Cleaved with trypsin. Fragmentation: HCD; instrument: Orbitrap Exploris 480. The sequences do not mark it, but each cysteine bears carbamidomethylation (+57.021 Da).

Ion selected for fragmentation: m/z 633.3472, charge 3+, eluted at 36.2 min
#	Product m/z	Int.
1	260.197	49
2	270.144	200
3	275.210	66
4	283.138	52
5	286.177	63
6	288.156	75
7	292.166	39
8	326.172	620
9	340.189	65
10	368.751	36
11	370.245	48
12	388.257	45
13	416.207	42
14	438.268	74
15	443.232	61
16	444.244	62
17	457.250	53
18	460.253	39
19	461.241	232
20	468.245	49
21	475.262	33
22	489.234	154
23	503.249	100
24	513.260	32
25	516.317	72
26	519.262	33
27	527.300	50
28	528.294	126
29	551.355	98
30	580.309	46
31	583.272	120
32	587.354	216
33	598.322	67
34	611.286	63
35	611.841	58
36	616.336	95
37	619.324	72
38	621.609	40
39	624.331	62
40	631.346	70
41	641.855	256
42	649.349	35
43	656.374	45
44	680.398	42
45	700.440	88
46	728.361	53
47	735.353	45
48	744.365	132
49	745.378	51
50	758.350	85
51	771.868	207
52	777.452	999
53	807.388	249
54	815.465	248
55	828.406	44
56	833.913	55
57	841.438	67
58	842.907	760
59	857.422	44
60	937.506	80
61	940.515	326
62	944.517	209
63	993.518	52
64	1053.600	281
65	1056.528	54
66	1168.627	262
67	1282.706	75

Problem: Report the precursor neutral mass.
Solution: Mass (neutral) 1897.020 Da, computed as (m/z − 1.00728) × 3.

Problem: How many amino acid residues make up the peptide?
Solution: Number of residues: 19.

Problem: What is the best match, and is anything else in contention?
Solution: STVLSGAPGALEDIAQQLK
Assignment confidence: 99%

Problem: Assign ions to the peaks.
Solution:
m/z 260.197: y_2+
m/z 270.144: b_3-H2O+
m/z 288.156: b_3+
m/z 370.245: y_3-H2O+
m/z 388.257: y_3+
m/z 468.245: internal-PGALE
m/z 516.317: y_4+
m/z 583.272: internal-PGALED
m/z 587.354: y_5+
m/z 598.322: b_7-H2O+
m/z 616.336: b_7+
m/z 641.855: y_12++
m/z 700.440: y_6+
m/z 815.465: y_7+
m/z 841.438: b_10+
m/z 944.517: y_8+
m/z 1168.627: y_11-NH3+
m/z 1282.706: y_12+

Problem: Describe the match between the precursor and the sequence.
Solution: Theoretical m/z = 633.3458, thus error = +2.2 ppm.

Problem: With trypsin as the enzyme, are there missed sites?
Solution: Count: 0.